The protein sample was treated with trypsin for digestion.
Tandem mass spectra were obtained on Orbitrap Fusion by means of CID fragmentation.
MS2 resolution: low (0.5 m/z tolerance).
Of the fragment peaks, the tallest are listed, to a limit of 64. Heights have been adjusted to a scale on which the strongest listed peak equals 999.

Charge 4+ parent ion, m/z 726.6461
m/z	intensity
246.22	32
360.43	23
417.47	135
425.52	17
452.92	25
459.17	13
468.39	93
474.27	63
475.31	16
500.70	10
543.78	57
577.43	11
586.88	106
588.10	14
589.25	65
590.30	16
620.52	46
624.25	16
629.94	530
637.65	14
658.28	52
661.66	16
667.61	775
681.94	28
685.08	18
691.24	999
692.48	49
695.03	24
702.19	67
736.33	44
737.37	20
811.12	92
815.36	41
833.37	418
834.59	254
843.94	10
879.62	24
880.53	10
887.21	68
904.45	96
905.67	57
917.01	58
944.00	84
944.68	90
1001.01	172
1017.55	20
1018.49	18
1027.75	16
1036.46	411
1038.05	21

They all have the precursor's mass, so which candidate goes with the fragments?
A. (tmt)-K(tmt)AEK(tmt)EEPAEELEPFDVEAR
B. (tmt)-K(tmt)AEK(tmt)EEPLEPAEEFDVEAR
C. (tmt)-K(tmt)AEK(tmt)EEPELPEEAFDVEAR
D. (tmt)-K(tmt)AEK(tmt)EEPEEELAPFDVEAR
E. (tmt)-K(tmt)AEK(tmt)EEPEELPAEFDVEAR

D fits best. How many b and y ions match? 19 for A, 14 for B, 16 for C, 29 for D and 19 for E.

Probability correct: 99%
Assigned peaks: 691.24 = b12³⁺, 667.61 = b11³⁺, 629.94 = b10³⁺, 833.37 = y7, 1036.46 = b12²⁺, 1001.01 = b11²⁺, 417.47 = y7²⁺, 586.88 = b9³⁺, 904.45 = y8, 811.12 = b15³⁺, 944.00 = b10²⁺, 589.25 = y5, 474.27 = y4, 736.33 = y6, 815.36 = y7-H2O, 246.22 = y2, 452.92 = y8²⁺, 879.62 = b9²⁺, 1017.55 = y9, 737.37 = y6 13C, 475.31 = y4 13C, 590.30 = y5 13C